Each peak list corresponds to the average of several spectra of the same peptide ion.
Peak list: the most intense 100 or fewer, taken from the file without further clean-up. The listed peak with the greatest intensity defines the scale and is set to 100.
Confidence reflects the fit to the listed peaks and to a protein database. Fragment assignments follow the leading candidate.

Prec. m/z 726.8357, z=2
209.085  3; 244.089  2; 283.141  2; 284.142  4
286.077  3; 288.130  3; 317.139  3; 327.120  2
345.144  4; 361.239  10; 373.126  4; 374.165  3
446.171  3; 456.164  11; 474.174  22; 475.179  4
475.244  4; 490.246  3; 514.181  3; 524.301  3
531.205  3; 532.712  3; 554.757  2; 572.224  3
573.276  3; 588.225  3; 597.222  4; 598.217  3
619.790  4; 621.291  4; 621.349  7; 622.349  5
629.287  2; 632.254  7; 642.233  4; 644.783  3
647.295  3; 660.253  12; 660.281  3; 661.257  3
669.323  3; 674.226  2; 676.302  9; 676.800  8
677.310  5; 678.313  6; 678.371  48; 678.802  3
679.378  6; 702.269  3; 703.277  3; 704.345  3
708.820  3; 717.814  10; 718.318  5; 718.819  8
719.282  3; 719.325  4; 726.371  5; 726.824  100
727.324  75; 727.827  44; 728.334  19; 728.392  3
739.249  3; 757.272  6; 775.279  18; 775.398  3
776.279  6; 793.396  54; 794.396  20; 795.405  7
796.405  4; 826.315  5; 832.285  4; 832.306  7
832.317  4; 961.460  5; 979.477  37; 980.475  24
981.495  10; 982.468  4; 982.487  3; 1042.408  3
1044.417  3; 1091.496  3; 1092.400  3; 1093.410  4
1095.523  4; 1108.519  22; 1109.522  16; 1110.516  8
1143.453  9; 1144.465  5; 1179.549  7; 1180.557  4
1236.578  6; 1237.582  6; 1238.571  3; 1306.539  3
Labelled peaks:
m/z 244.089: int(N(+0.98)GA)
m/z 327.120: b(4)-H2O
m/z 361.239: y(3)
m/z 373.126: int(N(+0.98)GAE)
m/z 456.164: b(5)-H2O
m/z 474.174: b(5)
m/z 475.179: b(5) iso1
m/z 475.244: int(PYTL)
m/z 490.246: y(8) 2+
m/z 524.301: y(4)
m/z 554.757: y(9) 2+
m/z 621.349: y(5)
m/z 622.349: y(5) iso1
m/z 632.254: a(6)
m/z 642.233: b(6)-H2O
m/z 660.253: b(6)
m/z 661.257: b(6) iso1
m/z 676.302: y(12) 2+
m/z 676.800: y(12) 2+ iso1
m/z 677.310: y(12) 2+ iso2
m/z 678.371: y(6)
m/z 679.378: y(6) iso1
m/z 717.814: prec-H2O 2+
m/z 718.318: prec-H2O 2+ iso1
m/z 718.819: prec-H2O 2+ iso2
m/z 719.325: prec-H2O 2+ iso3
m/z 726.824: prec 2+
m/z 727.324: prec 2+ iso1
m/z 727.827: prec 2+ iso2
m/z 728.334: prec 2+ iso3
m/z 757.272: b(7)-H2O
m/z 775.279: b(7)
m/z 775.398: y(7)-H2O
m/z 776.279: b(7) iso1
m/z 793.396: y(7)
m/z 794.396: y(7) iso1
m/z 795.405: y(7) iso2
m/z 796.405: y(7) iso3
m/z 832.306: b(8)
m/z 961.460: y(8)-H2O
m/z 979.477: y(8)
m/z 980.475: y(8) iso1
m/z 981.495: y(8) iso2
m/z 982.487: y(8) iso3
m/z 1091.496: y(9)-NH3
m/z 1092.400: b(10)
m/z 1093.410: b(10) iso1
m/z 1108.519: y(9)
m/z 1109.522: y(9) iso1
m/z 1110.516: y(9) iso2
m/z 1179.549: y(10)
m/z 1180.557: y(10) iso1
m/z 1236.578: y(11)
m/z 1237.582: y(11) iso1
m/z 1238.571: y(11) iso2
m/z 1306.539: b(12)
Proposed sequence: TN(+0.98)GAEWDGPYTLK
Est. probability: 0.99
Formula: C65H93N15O23
Calculated monoisotopic mass: 1451.6569 Da
Share of listed intensity explained: 83%
Cleavages seen: 11 of 12
Residues the ladder does not order: T11-L12

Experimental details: The specimen is from Zea mays. Fragment ions were generated by CID.